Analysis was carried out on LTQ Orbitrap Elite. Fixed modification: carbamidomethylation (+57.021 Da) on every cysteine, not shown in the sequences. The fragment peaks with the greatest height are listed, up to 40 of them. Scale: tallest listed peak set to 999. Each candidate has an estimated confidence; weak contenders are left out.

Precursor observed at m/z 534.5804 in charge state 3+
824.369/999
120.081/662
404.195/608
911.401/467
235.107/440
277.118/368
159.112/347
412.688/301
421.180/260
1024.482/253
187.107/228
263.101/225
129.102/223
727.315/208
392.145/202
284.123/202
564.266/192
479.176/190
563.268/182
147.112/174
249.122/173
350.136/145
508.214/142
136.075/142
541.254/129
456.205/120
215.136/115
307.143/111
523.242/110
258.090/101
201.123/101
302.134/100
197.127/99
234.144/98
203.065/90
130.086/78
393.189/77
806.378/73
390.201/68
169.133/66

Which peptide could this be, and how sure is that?
VSDFELSPGEHPCK
Confidence: 0.99
Alternatives: nothing close

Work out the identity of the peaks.
147.112 y1, 307.143 y2, 404.195 y3, 541.254 y4, 727.315 y6, 824.369 y7, 412.688 y7++, 911.401 y8, 456.205 y8++, 1024.482 y9, 187.107 b2, 302.134 b3, 129.102 y1-H2O, 130.086 y1-NH3, 523.242 y4-H2O, 284.123 b3-H2O, 159.112 a2, 201.123 int. LS, 203.065 int. SD, 235.107 int. DF-CO, 249.122 int. FE-CO, 258.090 int. PC, 263.101 int. DF, 277.118 int. FE, 350.136 int. SDF, 390.201 int. FEL, 392.145 int. DFE, 421.180 int. PGEH, 479.176 int. SDFE, 120.081 imm(F)

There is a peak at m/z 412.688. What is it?
That's y7++ at m/z 412.688, in other words the last 7 residues (PGEHPCK), charge 2+.